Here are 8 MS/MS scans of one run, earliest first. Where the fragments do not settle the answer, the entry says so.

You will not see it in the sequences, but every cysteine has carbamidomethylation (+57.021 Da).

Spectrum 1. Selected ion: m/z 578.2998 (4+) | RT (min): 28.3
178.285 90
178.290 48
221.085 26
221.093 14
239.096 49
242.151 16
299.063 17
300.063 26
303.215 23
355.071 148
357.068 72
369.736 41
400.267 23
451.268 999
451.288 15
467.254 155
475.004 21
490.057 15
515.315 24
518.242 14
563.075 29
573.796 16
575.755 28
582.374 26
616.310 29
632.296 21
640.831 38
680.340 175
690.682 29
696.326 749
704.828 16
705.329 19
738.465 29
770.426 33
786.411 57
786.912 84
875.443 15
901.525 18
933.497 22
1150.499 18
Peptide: no peptide assigned

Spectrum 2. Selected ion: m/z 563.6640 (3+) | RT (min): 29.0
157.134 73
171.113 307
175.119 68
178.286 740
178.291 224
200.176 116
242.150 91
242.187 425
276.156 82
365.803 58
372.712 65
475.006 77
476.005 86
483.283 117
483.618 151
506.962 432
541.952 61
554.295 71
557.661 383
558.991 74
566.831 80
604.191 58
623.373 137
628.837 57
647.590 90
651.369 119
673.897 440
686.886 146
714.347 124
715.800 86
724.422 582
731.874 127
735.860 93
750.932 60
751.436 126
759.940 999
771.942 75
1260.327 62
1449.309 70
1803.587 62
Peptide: no peptide assigned

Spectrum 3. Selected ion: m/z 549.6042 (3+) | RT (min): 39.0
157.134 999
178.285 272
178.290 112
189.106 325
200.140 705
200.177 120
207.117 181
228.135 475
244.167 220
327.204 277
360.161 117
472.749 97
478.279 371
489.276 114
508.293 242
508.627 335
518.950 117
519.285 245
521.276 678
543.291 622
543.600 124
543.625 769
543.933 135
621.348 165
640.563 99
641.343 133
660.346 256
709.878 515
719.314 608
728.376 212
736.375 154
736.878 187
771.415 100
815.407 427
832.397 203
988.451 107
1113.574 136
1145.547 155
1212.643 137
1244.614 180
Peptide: QGM[Oxidation]VARGVDDADQLR, 0.15 / HHSLGEGNIGHDAFR, 0.10 / something unlisted, 0.75
The fragments do not clearly separate these candidates.
Assignments (first sequence):
543.600  precursor-18^3
543.933  precursor-17^3
815.407  b8
988.451  y9

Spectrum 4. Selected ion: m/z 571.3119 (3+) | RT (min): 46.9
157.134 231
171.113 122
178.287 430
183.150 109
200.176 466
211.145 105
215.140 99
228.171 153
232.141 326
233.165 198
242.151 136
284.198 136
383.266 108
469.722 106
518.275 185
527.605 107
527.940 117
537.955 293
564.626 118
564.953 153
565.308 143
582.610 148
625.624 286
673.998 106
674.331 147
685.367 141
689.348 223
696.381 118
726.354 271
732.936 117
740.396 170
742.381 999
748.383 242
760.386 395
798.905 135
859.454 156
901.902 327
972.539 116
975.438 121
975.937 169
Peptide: unidentified

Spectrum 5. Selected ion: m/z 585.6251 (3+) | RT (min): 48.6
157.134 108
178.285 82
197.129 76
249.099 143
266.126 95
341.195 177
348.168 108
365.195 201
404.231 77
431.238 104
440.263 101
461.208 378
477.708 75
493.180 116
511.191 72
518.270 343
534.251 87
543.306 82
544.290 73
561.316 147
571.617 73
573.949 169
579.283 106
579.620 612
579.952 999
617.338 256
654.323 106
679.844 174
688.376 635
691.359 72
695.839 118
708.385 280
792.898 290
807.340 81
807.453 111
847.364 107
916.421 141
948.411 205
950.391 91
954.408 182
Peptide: none found

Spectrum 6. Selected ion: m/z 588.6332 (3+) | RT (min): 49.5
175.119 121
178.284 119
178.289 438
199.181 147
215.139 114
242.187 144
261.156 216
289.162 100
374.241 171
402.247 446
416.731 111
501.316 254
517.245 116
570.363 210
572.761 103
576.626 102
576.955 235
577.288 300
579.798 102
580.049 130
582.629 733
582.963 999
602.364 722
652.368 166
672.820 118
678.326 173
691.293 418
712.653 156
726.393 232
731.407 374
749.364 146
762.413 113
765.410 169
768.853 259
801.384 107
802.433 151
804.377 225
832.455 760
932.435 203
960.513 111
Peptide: none found

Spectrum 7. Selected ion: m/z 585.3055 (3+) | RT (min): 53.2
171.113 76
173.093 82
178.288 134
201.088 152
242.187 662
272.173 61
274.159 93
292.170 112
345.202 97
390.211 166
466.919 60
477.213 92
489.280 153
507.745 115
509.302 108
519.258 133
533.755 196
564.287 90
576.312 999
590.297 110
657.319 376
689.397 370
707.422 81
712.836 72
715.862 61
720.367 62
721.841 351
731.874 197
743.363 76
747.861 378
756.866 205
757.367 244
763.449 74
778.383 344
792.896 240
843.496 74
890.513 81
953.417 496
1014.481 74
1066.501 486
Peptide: unidentified
Seems to contain ions of: AVVMDHDANIISVSQR/3 at m/z 585.64, with b2 171.113, y3 390.211, y4 489.280, y5 576.312, y6 689.397, b9 953.417, b10 1066.501

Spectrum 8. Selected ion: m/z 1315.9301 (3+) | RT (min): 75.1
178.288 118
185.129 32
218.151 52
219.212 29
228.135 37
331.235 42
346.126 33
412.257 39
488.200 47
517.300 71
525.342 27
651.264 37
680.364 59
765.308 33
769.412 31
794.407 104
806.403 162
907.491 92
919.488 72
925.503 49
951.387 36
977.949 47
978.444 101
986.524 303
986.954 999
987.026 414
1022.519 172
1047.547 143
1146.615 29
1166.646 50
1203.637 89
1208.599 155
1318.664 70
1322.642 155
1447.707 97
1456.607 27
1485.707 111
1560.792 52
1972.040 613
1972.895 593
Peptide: unassigned

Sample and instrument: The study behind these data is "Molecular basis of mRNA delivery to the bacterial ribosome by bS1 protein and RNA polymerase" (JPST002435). The biological source of the sample is Escherichia coli. Conditions of this sample: fraction: peptide SEC fraction 10. Enzymatic digestion was performed using trypsin. Mass spectrometer: Orbitrap Fusion Lumos. Fragmentation method: HCD.